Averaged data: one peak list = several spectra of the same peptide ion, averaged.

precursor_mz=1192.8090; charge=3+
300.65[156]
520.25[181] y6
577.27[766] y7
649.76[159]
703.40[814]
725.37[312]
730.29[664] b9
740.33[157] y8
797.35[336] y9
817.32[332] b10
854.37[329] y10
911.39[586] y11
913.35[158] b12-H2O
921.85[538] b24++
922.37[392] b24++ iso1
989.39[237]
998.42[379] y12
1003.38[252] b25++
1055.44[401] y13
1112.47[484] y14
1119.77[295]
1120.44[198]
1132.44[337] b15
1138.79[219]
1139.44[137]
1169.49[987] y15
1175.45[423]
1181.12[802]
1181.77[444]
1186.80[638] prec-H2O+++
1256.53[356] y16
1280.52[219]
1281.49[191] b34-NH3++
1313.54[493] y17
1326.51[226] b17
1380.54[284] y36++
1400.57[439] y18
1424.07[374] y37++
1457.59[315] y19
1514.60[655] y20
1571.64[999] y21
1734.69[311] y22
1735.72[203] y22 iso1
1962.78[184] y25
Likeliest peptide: YGGGSGGGHSGGSGGGHSGGSGGNYGGGSGSGGGSGGGYGGGSGSR
Conf.: highly likely
Monoisotopic mass: 3575.4051 Da; Protein: Keratin, type I cytoskeletal 9 (KRT9, P35527); Residues: 534-579

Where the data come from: Species of origin: Homo sapiens. The fragments were produced by HCD.